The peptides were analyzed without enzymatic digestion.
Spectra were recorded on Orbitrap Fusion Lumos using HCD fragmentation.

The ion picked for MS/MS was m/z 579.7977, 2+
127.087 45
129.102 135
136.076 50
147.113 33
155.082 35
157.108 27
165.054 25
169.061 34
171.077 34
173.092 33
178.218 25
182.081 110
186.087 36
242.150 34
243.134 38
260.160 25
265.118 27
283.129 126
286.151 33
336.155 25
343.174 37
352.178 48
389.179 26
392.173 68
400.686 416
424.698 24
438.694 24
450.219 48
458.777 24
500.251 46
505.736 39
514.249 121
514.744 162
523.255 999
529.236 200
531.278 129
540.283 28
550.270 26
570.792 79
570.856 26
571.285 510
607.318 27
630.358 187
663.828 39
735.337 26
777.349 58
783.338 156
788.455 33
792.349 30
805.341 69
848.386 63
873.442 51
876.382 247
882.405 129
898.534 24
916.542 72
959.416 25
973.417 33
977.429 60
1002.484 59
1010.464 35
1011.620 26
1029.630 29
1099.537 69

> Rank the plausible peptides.
REQDRDVQL [99%]

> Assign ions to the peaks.
571.285 precursor-NH3²⁺, 400.686 b6²⁺, 529.236 b4, 630.358 y5, 783.338 b6-NH3, 882.405 b7-NH3, 514.249 b8²⁺, 570.792 precursor-H2O²⁺, 392.173 b6-NH3²⁺, 1002.484 y8, 873.442 y7, 450.219 b7²⁺, 505.736 b8-NH3²⁺, 243.134 y2-NH3, 343.174 b5²⁺, 1010.464 b8-NH3, 242.150 y2-H2O, 286.151 b2, 260.160 y2